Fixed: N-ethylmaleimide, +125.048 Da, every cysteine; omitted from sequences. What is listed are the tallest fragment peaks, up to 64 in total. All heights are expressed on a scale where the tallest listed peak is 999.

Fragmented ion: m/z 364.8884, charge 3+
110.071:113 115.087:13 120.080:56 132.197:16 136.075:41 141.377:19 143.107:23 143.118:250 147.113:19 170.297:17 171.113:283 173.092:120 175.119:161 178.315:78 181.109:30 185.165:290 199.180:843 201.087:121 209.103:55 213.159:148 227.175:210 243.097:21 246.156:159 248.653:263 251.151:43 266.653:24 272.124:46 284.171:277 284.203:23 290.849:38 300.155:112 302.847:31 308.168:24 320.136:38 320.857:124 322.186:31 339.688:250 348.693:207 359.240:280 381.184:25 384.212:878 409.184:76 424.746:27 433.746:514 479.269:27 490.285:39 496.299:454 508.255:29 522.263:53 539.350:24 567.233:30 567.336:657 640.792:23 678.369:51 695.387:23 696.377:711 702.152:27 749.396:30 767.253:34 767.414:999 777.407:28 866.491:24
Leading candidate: LLVAEAHLAR
Confidence in the match: near certain
Alternative assignments: none found
Modified residues: none
Formula: C49H85N15O13
Error: -1.6 ppm
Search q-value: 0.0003
Protein: BY PROTMAP: gi|472580707|gb|EMS18485.1| Pol II transcription elongation factor [Rhodosporidium toruloides NP11] gi|647402933|emb|CDR49121.1| RHTO0S23e01068g1_1 [Rhodosporidium toruloides] (FGENESH: predicted gene_1.53, A0A0K3C6C1)
Location: 380-389
What each peak is: 175.119 [y1]; 246.156 [y2]; 359.240 [y3]; 496.299 [y4]; 248.653 [y4²⁺]; 567.336 [y5]; 284.171 [y5²⁺]; 696.377 [y6]; 348.693 [y6²⁺]; 767.414 [y7]; 384.212 [y7²⁺]; 866.491 [y8]; 433.746 [y8²⁺]; 490.285 [y9²⁺]; 227.175 [b2]; 479.269 [y4-NH3]; 678.369 [y6-H2O]; 339.688 [y6-H2O²⁺]; 199.180 [a2]; 143.118 [int(VA-CO)]; 171.113 [int(VA)]; 173.092 [int(AE-CO)]; 181.109 [int(AH-CO)]; 185.165 [int(LV-CO)]; 201.087 [int(AE)]; 209.103 [int(AH)]; 213.159 [int(LV)]; 251.151 [int(HL)]; 272.124 [int(AEA)]; 300.155 [int(VAE)]; 322.186 [int(AHL)]; 409.184 [int(AEAH)]; 110.071 [imm(H)]

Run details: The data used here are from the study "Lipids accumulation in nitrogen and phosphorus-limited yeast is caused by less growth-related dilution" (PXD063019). Species in the dataset: Yarrowia lipolytica and Rhodotorula toruloides. Experimental condition: strain: IFO0880; material: cells; method: label-free data-dependent acquisition, Orbitrap Fusion Lumos. Proteins were digested with trypsin. The spectra were recorded with HCD fragmentation.